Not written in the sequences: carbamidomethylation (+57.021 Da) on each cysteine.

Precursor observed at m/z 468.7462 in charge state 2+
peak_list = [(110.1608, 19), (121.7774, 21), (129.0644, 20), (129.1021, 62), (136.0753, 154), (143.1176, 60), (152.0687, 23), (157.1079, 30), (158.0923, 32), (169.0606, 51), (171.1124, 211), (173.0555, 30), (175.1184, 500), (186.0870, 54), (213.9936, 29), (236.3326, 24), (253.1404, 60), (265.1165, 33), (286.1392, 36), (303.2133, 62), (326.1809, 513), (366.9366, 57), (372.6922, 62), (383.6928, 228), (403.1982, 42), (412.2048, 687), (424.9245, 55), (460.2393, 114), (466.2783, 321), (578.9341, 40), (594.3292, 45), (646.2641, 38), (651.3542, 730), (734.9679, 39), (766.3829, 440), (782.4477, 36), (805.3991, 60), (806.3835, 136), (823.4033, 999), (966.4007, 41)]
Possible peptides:
- IGDGQYKR (99%)
Modifications: none
Mass error: -4.9 ppm
Backbone bonds with an ion: 7 of 7
Organism: Homo sapiens
Interpreted peaks: 175.1184 (y1), 303.2133 (y2), 466.2783 (y3), 594.3292 (y4), 651.3542 (y5), 326.1809 (y5(2+)), 766.3829 (y6), 383.6928 (y6(2+)), 823.4033 (y7), 412.2048 (y7(2+)), 171.1124 (b2), 286.1392 (b3), 157.1079 (y1-H2O), 158.0923 (y1-NH3), 805.3991 (y7-H2O), 806.3835 (y7-NH3), 403.1982 (y7-H2O(2+)), 143.1176 (a2), 173.0555 (int GD), 186.0870 (int GQ), 136.0753 (imm(Y))

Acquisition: Sampled organism(s): Homo sapiens. Fragmentation | HCD.